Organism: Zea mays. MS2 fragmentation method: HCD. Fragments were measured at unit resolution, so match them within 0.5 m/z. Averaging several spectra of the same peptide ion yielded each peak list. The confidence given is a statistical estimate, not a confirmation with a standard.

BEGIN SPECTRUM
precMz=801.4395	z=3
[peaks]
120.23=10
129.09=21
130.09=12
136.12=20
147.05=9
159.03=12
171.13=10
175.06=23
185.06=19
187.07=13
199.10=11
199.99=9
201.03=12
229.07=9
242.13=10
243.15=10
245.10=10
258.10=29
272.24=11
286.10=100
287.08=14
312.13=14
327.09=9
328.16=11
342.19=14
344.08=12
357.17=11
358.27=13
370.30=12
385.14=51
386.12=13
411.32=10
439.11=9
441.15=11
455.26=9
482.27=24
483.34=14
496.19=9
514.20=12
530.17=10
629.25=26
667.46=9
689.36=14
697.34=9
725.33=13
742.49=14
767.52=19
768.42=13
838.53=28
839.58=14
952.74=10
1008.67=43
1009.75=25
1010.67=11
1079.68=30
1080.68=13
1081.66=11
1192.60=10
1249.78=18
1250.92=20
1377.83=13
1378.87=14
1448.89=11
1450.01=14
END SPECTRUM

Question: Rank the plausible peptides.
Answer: [Acetyl]-GDAVEDIVIAGAGLAGLATALGLHR, 0.99

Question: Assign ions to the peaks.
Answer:
y1: 175.06
a2: 187.07
a3: 258.10
b3: 286.10
y2: 312.13
a4: 357.17
b4: 385.14
b4 13C: 386.12
y14^3: 441.15
y4: 482.27
b5-H2O: 496.19
b5: 514.20
b6: 629.25
y16^2 or b7-NH3: 725.33
b7: 742.49
y7: 767.52
y8: 838.53
y8 13C: 839.58
y10: 1008.67
y11: 1079.68
y11 13C: 1080.68
b13-H2O or y12: 1192.60
y13: 1249.78
y15: 1377.83
y16: 1448.89

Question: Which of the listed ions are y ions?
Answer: y1, y2, y4, y7, y8, y10, y11, y13, y14, y15 and y16.

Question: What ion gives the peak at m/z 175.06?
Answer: The identity of the m/z 175.06 peak is y1: the last residue (R), charge 1+.